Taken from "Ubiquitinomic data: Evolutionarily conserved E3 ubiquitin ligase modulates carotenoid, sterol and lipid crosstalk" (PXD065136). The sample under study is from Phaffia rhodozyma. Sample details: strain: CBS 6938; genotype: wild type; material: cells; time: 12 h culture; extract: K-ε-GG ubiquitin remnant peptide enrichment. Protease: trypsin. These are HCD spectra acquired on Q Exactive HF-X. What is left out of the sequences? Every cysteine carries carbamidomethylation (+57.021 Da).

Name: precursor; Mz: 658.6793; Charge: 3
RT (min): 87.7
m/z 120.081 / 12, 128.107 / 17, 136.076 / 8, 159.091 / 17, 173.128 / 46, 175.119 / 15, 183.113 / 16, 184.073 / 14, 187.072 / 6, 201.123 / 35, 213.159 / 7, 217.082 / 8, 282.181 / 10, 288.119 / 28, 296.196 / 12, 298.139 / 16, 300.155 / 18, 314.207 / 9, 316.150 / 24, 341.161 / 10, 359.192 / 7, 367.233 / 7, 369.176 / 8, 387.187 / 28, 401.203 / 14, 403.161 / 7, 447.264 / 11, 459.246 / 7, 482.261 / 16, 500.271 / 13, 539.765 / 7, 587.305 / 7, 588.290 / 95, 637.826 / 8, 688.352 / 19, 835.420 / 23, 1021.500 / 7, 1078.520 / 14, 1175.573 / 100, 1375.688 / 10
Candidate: VTDAIVTVPGWFTQFHR
Confidence: 99%
PTMs: none; Chemical formula: C93H136N24O24; Error: +0.1 ppm; Explained intensity: 90%; From protein: Molecular chaperones GRP170/SIL1, HSP70 superfamily (A0A0F7SXJ8); Species: Phaffia rhodozyma; Order not fixed by the main ion series: V1-T2, F15-H16
Identified fragments: 120.08 = imm(F) | 159.09 = imm(W) | 173.13 = a2 | 175.12 = y1 | 183.11 = b2-H2O | 187.07 = int DA | 201.12 = b2 | 213.16 = int IV | 217.08 = int TD | 288.12 = int TDA | 296.20 = int IVT-H2O | 298.14 = b3-H2O | 300.16 = int DAI | 314.21 = int IVT | 316.15 = b3 | 341.16 = int PGW | 359.19 = a4 | 369.18 = b4-H2O | 387.19 = b4 | 401.20 = int TDAI | 459.25 = y3 | 482.26 = b5-H2O | 500.27 = b5 | 539.77 = y8++ | 587.31 = y4 | 588.29 = y9++ | 637.83 = y10++ | 688.35 = y5 | 835.42 = y6 | 1021.50 = y7 | 1078.52 = y8 | 1175.57 = y9 | 1375.69 = y11